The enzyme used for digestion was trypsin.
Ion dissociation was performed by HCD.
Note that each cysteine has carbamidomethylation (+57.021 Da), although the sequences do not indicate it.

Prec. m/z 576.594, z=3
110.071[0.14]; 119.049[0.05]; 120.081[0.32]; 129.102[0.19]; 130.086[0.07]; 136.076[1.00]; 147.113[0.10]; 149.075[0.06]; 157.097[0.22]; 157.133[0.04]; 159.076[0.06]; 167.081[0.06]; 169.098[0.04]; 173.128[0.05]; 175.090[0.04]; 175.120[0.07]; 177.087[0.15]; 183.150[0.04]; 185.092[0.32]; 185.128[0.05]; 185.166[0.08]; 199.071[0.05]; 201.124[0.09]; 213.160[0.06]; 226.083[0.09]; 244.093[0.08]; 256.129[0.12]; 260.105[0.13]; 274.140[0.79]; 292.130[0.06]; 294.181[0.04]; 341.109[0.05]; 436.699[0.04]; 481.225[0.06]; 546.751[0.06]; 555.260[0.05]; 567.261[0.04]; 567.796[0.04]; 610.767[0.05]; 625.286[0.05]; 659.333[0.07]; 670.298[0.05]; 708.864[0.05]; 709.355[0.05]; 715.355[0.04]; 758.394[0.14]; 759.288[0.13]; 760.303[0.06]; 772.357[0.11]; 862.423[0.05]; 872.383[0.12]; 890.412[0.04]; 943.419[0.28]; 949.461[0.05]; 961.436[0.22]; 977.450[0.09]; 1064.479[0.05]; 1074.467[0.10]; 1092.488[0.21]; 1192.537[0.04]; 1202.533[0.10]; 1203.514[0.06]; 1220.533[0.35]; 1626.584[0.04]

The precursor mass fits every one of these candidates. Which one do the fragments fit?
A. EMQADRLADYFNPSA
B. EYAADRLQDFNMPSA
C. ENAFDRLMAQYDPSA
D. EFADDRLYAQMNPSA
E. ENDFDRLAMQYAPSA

Chosen: E (ENDFDRLAMQYAPSA).

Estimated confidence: 99%
Ion assignments: {"120.081": "Imm-F", "136.076": "Imm-Y", "157.097": "internal-PS-CO", "157.133": "internal-LA-CO", "159.076": "y2-H2O", "167.081": "internal-PS-H2O", "169.098": "internal-AP", "177.087": "y2", "185.092": "internal-PS", "185.128": "internal-LA", "226.083": "b2-H2O", "244.093": "b2", "256.129": "y3-H2O", "260.105": "internal-MQ", "274.140": "y3", "292.130": "internal-QY", "341.109": "b3-H2O", "436.699": "b7-H2O²⁺", "481.225": "b8²⁺", "546.751": "b9²⁺", "610.767": "b10²⁺", "760.303": "b6-NH3", "872.383": "b7-H2O", "890.412": "b7", "943.419": "b8-H2O", "961.436": "b8", "1064.479": "a9", "1074.467": "b9-H2O", "1092.488": "b9", "1192.537": "a10", "1202.533": "b10-H2O", "1203.514": "b10-NH3", "1220.533": "b10"}